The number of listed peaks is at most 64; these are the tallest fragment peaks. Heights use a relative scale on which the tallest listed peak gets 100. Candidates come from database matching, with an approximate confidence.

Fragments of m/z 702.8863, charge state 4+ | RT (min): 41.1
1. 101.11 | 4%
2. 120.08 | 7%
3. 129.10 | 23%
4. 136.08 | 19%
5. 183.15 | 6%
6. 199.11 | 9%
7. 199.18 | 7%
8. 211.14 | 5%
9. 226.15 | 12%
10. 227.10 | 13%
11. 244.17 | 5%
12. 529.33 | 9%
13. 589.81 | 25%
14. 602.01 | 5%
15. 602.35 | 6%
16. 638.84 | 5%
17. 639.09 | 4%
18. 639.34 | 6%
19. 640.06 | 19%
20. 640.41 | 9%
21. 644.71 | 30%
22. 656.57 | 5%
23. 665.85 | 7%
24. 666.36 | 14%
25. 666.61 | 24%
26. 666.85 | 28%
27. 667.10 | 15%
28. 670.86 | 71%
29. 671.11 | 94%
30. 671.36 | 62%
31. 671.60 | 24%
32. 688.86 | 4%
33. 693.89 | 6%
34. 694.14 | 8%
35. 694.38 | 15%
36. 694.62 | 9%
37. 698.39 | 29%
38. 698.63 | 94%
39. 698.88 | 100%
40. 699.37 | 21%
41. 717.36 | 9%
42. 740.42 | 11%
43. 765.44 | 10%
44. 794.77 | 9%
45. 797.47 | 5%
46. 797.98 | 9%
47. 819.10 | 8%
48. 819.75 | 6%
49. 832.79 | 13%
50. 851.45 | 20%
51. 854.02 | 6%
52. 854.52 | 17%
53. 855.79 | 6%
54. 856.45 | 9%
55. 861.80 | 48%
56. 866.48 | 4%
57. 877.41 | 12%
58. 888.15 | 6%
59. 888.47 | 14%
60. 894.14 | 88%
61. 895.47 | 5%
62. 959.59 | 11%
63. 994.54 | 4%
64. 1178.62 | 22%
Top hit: KPSNYATDVFRPLFDRLEVLSGRK (strong)
Modified residues: none
Molecular formula: C127H202N36O36
Calculated monoisotopic mass: 2807.5082 Da
Bonds covered: 11 of 23
Source protein: Alanine--tRNA ligase (alaS, B2UKT4)
Protein positions: 264-287
Protein's organism: Akkermansia muciniphila
Residues the ladder does not order: A6-D8, V9-R11, L13-D15, R16-E18, V19-R23
Fragment matches:
1. 101.11 | 4% [a1]
2. 120.08 | 7% [imm F]
3. 129.10 | 23% [y1-H2O]
4. 136.08 | 19% [imm Y]
5. 183.15 | 6% [?]
6. 199.11 | 9% [?]
7. 199.18 | 7% [?]
8. 211.14 | 5% [?]
9. 226.15 | 12% [b2]
10. 227.10 | 13% [?]
11. 244.17 | 5% [?]
12. 529.33 | 9% [y9^2]
13. 589.81 | 25% [?]
14. 602.01 | 5% [?]
15. 602.35 | 6% [?]
16. 638.84 | 5% [?]
17. 639.09 | 4% [?]
18. 639.34 | 6% [?]
19. 640.06 | 19% [?]
20. 640.41 | 9% [?]
21. 644.71 | 30% [y16^3]
22. 656.57 | 5% [?]
23. 665.85 | 7% [?]
24. 666.36 | 14% [?]
25. 666.61 | 24% [?]
26. 666.85 | 28% [?]
27. 667.10 | 15% [?]
28. 670.86 | 71% [y23^4]
29. 671.11 | 94% [y23^4 isotope]
30. 671.36 | 62% [y23^4 2nd isotope]
31. 671.60 | 24% [y23^4 3rd isotope]
32. 688.86 | 4% [b12^2]
33. 693.89 | 6% [?]
34. 694.14 | 8% [?]
35. 694.38 | 15% [?]
36. 694.62 | 9% [?]
37. 698.39 | 29% [prec-H2O^4]
38. 698.63 | 94% [prec-NH3^4]
39. 698.88 | 100% [prec-NH3^4 isotope]
40. 699.37 | 21% [?]
41. 717.36 | 9% [b18^3]
42. 740.42 | 11% [y19^3]
43. 765.44 | 10% [y13^2]
44. 794.77 | 9% [y20^3]
45. 797.47 | 5% [?]
46. 797.98 | 9% [?]
47. 819.10 | 8% [?]
48. 819.75 | 6% [?]
49. 832.79 | 13% [y21^3]
50. 851.45 | 20% [?]
51. 854.02 | 6% [?]
52. 854.52 | 17% [?]
53. 855.79 | 6% [?]
54. 856.45 | 9% [?]
55. 861.80 | 48% [y22^3]
56. 866.48 | 4% [?]
57. 877.41 | 12% [b8]
58. 888.15 | 6% [b23^3]
59. 888.47 | 14% [?]
60. 894.14 | 88% [y23^3]
61. 895.47 | 5% [?]
62. 959.59 | 11% [?]
63. 994.54 | 4% [?]
64. 1178.62 | 22% [?]

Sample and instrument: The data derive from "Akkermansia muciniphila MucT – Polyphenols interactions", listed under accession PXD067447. The sample derives from Akkermansia muciniphila ATCC BAA-835. Experimental condition: strain: MucT (ATCC BAA-835); material: cells; medium: basal medium; treatment: vehicle control; time: 21 h. Peptides were produced with trypsin as the protease. These are HCD spectra acquired on Orbitrap Exploris 480.